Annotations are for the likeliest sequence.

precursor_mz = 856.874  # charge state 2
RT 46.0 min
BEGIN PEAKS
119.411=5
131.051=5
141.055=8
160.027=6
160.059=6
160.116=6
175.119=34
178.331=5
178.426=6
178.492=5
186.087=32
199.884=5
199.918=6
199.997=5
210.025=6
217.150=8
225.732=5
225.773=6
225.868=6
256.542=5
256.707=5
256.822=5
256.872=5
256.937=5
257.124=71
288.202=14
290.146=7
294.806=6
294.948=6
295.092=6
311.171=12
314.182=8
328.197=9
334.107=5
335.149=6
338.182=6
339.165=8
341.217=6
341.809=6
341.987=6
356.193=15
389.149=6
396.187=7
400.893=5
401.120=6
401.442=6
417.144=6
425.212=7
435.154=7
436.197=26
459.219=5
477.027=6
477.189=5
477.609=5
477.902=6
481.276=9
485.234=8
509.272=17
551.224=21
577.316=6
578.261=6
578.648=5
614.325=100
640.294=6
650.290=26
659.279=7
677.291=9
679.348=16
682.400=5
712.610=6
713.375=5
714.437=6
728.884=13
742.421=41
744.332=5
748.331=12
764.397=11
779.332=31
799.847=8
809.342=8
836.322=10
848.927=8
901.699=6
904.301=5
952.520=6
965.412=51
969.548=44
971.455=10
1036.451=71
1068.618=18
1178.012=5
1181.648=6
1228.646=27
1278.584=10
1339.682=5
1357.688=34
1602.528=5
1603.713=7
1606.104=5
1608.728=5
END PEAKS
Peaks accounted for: {"175.12": "y1+", "334.11": "b3+", "335.15": "y2+", "417.14": "b4-H2O+", "435.15": "b4+", "436.20": "y3+", "459.22": "internal-DTK[GG]", "551.22": "y4+", "650.29": "y5+", "659.28": "b5-H2O+", "677.29": "b5+", "748.33": "b6+", "779.33": "y6+", "965.41": "y7+", "1036.45": "y8+", "1278.58": "y9+"}
Suggested sequence: MSDTK[GG]AWEVDTC[Carbamidomethyl]R (99%)
Chemical formula: C69H109N21O26S2; Theoretical neutral mass: 1711.7294 Da; Share of listed intensity explained: 27%; Backbone bonds with an ion: 10 of 12; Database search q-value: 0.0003; Taxon: Phaffia rhodozyma; Precursor neutral mass: 1711.733 Da

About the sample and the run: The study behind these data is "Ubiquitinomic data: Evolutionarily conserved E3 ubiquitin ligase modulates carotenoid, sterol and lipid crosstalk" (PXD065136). The sample comes from Phaffia rhodozyma. Protein cleavage by trypsin. Note that the data were acquired on Q Exactive HF-X with HCD fragmentation.